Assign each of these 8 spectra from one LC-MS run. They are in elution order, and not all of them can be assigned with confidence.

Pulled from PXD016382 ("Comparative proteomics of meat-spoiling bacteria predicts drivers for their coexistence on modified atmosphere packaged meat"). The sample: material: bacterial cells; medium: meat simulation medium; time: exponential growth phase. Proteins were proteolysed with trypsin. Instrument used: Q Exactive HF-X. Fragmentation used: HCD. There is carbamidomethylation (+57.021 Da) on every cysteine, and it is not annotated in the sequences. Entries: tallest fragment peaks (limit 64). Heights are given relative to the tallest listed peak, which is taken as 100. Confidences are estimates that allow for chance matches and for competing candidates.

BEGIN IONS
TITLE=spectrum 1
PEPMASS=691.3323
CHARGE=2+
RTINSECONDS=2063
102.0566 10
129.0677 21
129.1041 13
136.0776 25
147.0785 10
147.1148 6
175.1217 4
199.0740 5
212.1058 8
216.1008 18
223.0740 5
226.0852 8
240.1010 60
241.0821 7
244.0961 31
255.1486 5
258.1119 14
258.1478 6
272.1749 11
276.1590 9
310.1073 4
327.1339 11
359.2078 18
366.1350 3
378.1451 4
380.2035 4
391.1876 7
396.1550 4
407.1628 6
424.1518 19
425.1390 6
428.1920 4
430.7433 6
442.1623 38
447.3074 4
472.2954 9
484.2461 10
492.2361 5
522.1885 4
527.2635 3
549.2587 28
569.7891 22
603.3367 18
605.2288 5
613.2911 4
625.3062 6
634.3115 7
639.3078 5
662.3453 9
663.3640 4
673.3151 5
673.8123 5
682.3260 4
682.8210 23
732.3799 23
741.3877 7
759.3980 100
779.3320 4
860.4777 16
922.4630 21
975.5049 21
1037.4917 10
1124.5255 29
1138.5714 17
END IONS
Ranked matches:
1. NEYDKEMLSPR, confident
PTMs: none
Neutral mass: 1380.650 Da
Identified fragments: 102.0566 -> E immonium, 136.0776 -> Y immonium, 175.1217 -> y1, 216.1008 -> a2, 226.0852 -> b2-H2O, 244.0961 -> b2, 255.1486 -> y2-NH3, 272.1749 -> y2, 359.2078 -> y3, 407.1628 -> b3, 430.7433 -> y7 2+, 472.2954 -> y4, 522.1885 -> b4, 569.7891 -> y9 2+, 603.3367 -> y5, 625.3062 -> y10-H2O 2+, 634.3115 -> y10 2+, 682.3260 -> precursor-H2O 2+, 682.8210 -> precursor-NH3 2+, 732.3799 -> y6, 779.3320 -> b6, 860.4777 -> y7, 975.5049 -> y8, 1138.5714 -> y9
Likely co-fragmented peptide: EQSDYPLGTDEK/2 at m/z 691.31, with 147.1148 -> y1, 258.1119 -> b2, 276.1590 -> y2, 391.1876 -> y3, 492.2361 -> y4, 549.2587 -> y5, 662.3453 -> y6, 759.3980 -> y7, 922.4630 -> y8, 1037.4917 -> y9, 1124.5255 -> y10

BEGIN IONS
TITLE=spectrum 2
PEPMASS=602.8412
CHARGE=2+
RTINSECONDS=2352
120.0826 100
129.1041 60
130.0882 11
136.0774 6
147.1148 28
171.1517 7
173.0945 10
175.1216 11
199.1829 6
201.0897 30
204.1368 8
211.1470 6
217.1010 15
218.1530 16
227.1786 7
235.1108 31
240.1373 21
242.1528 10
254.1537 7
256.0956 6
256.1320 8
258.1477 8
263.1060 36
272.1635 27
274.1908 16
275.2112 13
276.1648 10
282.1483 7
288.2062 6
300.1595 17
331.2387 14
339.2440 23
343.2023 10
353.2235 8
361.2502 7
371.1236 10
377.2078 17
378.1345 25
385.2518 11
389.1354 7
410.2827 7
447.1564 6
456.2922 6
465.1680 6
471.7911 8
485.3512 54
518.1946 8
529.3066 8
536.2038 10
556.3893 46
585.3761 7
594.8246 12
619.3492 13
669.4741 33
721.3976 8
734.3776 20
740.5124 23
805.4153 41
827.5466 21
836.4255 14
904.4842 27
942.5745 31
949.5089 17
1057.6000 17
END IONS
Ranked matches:
1. FDDSAIAPLKK, confident
PTMs: none
Neutral mass: 1203.668 Da
Identified fragments: 120.0826 -> F immonium, 129.1041 -> y1-H2O, 130.0882 -> y1-NH3, 147.1148 -> y1, 211.1470 -> int PL, 235.1108 -> a2, 254.1537 -> int SAI-H2O, 263.1060 -> b2, 272.1635 -> int SAI, 275.2112 -> y2, 339.2440 -> int PLK, 343.2023 -> int SAIA, 353.2235 -> int AIAP, 378.1345 -> b3, 389.1354 -> int DDSA, 410.2827 -> int APLK, 447.1564 -> b4-H2O, 465.1680 -> b4, 471.7911 -> y9 2+, 485.3512 -> y4, 518.1946 -> b5-H2O, 529.3066 -> y10 2+, 536.2038 -> b5, 556.3893 -> y5, 669.4741 -> y6, 740.5124 -> y7, 827.5466 -> y8, 942.5745 -> y9, 1057.6000 -> y10
Likely co-fragmented peptide: EAVVADTLETR/2 at m/z 602.32, with 175.1216 -> y1, 201.0897 -> b2, 300.1595 -> b3, 619.3492 -> y5, 734.3776 -> y6, 805.4153 -> y7, 904.4842 -> y8

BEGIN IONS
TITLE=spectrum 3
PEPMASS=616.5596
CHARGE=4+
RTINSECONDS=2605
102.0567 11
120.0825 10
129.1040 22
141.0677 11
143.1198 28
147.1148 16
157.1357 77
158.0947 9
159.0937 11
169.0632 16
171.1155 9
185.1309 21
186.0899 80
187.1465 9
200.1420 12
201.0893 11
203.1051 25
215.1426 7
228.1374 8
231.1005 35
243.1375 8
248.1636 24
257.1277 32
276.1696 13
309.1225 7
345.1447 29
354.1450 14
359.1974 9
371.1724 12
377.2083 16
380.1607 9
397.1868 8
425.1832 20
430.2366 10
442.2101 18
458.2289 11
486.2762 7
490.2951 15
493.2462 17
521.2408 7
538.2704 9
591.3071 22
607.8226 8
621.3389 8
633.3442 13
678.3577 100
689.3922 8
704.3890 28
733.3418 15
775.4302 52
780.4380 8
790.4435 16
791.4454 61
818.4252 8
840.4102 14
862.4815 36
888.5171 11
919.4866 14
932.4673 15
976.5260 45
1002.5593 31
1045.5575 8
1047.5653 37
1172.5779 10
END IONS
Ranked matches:
1. AIEEKEFQENEALNNAFTHTK, probable
PTMs: none
Neutral mass: 2462.209 Da
Identified fragments: 102.0567 -> E immonium, 120.0825 -> F immonium, 129.1040 -> y1-H2O, 147.1148 -> y1, 157.1357 -> a2, 185.1309 -> b2, 248.1636 -> y2, 458.2289 -> y8-NH3 2+, 486.2762 -> y4, 538.2704 -> y18 4+, 633.3442 -> y5, 704.3890 -> y6, 818.4252 -> y7, 932.4673 -> y8, 1045.5575 -> y9
Likely co-fragmented peptide: ANANALGMIETK/2 at m/z 616.83, with 186.0899 -> b2, 257.1277 -> b3, 371.1724 -> b4, 377.2083 -> y3, 442.2101 -> b5, 490.2951 -> y4, 621.3389 -> y5, 678.3577 -> y6, 791.4454 -> y7, 862.4815 -> y8, 976.5260 -> y9, 1047.5653 -> y10

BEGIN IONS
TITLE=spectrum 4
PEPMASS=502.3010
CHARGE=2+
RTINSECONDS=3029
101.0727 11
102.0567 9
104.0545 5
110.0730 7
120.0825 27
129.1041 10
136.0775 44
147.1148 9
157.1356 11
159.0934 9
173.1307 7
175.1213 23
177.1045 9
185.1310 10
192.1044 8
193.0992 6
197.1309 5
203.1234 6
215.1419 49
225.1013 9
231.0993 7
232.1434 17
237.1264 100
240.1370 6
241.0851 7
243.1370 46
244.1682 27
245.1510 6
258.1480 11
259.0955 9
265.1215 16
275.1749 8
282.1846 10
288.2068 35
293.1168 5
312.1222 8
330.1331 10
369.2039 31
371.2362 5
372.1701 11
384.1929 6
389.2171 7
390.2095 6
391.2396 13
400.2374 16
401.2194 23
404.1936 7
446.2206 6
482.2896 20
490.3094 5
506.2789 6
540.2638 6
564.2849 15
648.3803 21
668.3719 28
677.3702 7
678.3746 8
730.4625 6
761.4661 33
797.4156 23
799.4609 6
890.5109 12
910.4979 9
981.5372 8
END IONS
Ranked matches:
1. IEIGTVFPK, confident
PTMs: none
Neutral mass: 1002.587 Da
Identified fragments: 102.0567 -> E immonium, 120.0825 -> F immonium, 129.1041 -> y1-H2O, 147.1148 -> y1, 215.1419 -> a2, 240.1370 -> int GTV-H2O, 243.1370 -> b2, 244.1682 -> y2, 258.1480 -> int GTV, 371.2362 -> int IGTV, 391.2396 -> y3, 490.3094 -> y4, 648.3803 -> y6, 761.4661 -> y7, 890.5109 -> y8
Likely co-fragmented peptide: SHFPALTALYPER/3 at m/z 501.27, with 175.1213 -> y1, 225.1013 -> b2, 372.1701 -> b3, 401.2194 -> y3, 540.2638 -> b5, 564.2849 -> y4, 677.3702 -> y5

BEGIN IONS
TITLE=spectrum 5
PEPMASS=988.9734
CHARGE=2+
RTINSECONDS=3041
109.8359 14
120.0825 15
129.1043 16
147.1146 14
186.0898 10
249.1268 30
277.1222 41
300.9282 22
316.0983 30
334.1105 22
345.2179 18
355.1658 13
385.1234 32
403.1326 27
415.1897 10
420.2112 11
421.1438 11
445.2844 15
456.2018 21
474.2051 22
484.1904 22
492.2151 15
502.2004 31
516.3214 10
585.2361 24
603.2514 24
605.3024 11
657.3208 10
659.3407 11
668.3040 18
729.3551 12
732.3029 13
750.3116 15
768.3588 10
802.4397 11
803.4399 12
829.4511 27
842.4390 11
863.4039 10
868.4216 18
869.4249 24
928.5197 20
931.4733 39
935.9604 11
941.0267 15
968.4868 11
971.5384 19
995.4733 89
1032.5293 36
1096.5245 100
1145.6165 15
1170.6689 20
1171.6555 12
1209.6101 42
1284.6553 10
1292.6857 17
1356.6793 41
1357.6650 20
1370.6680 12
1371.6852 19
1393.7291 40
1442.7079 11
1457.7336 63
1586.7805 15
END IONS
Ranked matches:
1. EGM[Oxidation]SVTFITPNEM[Oxidation]GYLR, probable
PTMs: oxidation on M3 and oxidation on M13
Neutral mass: 1975.932 Da
Identified fragments: 120.0825 -> F immonium, 316.0983 -> b3-H2O, 334.1105 -> b3, 403.1326 -> b4-H2O, 421.1438 -> b4, 502.2004 -> b5-H2O, 603.2514 -> b6-H2O, 605.3024 -> y10 2+, 750.3116 -> b7-H2O, 863.4039 -> b8-H2O, 931.4733 -> y8-CH4SO, 995.4733 -> y8, 1032.5293 -> y9-CH4SO, 1096.5245 -> y9, 1145.6165 -> y10-CH4SO, 1209.6101 -> y10, 1292.6857 -> y11-CH4SO, 1356.6793 -> y11, 1393.7291 -> y12-CH4SO, 1457.7336 -> y12

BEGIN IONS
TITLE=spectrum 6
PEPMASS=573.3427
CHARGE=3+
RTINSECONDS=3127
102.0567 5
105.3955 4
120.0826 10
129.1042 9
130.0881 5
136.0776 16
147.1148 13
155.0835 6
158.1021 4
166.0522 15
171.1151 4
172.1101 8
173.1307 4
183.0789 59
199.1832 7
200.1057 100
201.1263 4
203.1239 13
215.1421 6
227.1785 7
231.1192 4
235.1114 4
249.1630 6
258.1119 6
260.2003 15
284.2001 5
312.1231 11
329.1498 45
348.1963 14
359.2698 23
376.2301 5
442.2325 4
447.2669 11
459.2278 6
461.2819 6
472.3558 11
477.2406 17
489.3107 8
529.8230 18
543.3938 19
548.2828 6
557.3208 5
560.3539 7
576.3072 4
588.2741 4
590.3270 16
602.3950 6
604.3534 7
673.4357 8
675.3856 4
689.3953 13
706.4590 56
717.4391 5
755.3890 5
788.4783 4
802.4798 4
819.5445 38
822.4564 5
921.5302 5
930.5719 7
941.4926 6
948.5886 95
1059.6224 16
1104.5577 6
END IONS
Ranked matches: no confident match
Neutral mass: 1717.006 Da

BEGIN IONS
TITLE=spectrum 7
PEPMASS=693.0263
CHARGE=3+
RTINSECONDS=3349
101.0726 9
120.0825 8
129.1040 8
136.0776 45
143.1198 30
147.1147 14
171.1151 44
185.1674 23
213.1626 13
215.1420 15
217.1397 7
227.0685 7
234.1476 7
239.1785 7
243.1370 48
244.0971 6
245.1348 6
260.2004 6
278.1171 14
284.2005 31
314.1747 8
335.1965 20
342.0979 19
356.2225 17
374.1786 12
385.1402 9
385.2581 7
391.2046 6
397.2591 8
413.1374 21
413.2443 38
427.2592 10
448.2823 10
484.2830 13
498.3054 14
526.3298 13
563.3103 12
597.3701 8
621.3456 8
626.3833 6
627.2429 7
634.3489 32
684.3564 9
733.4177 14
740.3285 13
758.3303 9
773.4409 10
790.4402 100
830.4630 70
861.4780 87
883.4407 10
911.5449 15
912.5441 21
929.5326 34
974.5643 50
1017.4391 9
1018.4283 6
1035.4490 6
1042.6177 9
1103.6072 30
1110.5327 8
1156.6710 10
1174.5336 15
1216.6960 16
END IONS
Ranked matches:
1. QDDAAGSLYNLVGFQTHLK, confident
PTMs: none
Neutral mass: 2076.057 Da
Identified fragments: 101.0726 -> a1, 120.0825 -> F immonium, 129.1040 -> y1-H2O, 136.0776 -> Y immonium, 147.1147 -> y1, 227.0685 -> b2-NH3, 244.0971 -> b2, 260.2004 -> y2, 342.0979 -> b3-NH3, 391.2046 -> int LYN, 397.2591 -> y3, 413.1374 -> b4-NH3, 498.3054 -> y4, 627.2429 -> b7-H2O, 740.3285 -> b8-H2O, 773.4409 -> y6, 830.4630 -> y7, 929.5326 -> y8, 1017.4391 -> b10-H2O, 1018.4283 -> b10-NH3, 1035.4490 -> b10, 1042.6177 -> y9, 1156.6710 -> y10
Likely co-fragmented peptide: AVLELAGVADITSK/2 at m/z 693.90, with 171.1151 -> b2, 234.1476 -> y2, 284.2005 -> b3, 335.1965 -> y3, 413.2443 -> b4, 448.2823 -> y4, 526.3298 -> b5, 563.3103 -> y5, 597.3701 -> b6, 634.3489 -> y6, 733.4177 -> y7, 790.4402 -> y8, 861.4780 -> y9, 974.5643 -> y10, 1103.6072 -> y11, 1216.6960 -> y12

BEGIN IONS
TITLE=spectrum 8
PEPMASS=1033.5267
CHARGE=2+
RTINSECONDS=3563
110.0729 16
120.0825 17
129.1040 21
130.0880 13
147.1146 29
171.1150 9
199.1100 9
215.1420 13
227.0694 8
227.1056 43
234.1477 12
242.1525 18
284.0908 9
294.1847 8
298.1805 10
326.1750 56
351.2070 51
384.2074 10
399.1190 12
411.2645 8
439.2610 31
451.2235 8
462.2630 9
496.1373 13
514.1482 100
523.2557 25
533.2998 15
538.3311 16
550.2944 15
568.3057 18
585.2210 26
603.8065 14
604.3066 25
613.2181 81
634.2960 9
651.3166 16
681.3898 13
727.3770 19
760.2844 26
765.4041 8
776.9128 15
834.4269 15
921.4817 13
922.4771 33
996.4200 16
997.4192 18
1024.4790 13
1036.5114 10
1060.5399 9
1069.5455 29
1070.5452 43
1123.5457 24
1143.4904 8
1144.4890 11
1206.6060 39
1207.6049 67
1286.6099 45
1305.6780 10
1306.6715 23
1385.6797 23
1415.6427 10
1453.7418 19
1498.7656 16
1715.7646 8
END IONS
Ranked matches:
1. ELPEVLVYSDGMTVADISK, possible
2. ELPEVLVYSDGMTVADLSK, possible
Neutral mass: 2065.039 Da
Identified fragments, taking the likeliest candidate: 129.1040 -> y1-H2O, 130.0880 -> y1-NH3, 147.1146 -> y1, 215.1420 -> a2, 234.1477 -> y2, 326.1750 -> int PEV, 439.2610 -> int LPEV, 451.2235 -> b4-H2O, 462.2630 -> y4, 533.2998 -> y5, 538.3311 -> int PEVLV, 550.2944 -> b5-H2O, 568.3057 -> b5, 681.3898 -> b6, 921.4817 -> y9, 1036.5114 -> y10, 1123.5457 -> y11, 1286.6099 -> y12, 1385.6797 -> y13, 1498.7656 -> y14